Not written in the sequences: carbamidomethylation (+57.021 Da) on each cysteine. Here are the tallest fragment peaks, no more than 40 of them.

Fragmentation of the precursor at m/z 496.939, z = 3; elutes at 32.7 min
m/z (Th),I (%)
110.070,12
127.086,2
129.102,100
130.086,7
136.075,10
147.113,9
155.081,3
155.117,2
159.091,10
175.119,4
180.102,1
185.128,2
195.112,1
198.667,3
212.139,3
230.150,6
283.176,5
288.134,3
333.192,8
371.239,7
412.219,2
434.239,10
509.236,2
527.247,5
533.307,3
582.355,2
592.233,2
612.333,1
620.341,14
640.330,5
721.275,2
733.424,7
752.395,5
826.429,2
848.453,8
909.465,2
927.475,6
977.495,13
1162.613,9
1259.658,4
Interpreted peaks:
| m/z | ion |
|---|---|
| 129.10 | y1-H2O |
| 130.09 | y1-NH3 |
| 147.11 | y1 |
| 159.09 | immonium W |
| 212.14 | b2-H2O |
| 230.15 | b2 |
| 283.18 | internal KPG |
| 333.19 | y2 |
| 412.22 | internal PGKE |
| 434.24 | y3 |
| 527.25 | internal PGKED |
| 533.31 | y4 |
| 620.34 | y5 |
| 640.33 | internal PGKEDI |
| 733.42 | y6 |
| 848.45 | y7 |
| 977.50 | y8 |
| 1162.61 | y10 |
| 1259.66 | y11 |
Proposed peptide: TKPGKEDISVTWK, probability 0.99
Modifications: none; Chemical formula: C67H109N17O21; Calculated monoisotopic mass: 1487.7984 Da; Share of listed intensity explained: 75%; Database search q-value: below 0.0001; Observed mass: 1487.795 Da; Stretches of unproven order: T1-K2, G4-K5

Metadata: The sample was sourced from Schistosoma mansoni. The sample: material: esophageal fragment of adult worm; time: adult, 45 days after mouse infection. Proteins were subjected to digestion with trypsin. For these measurements the instrument was Q Exactive HF.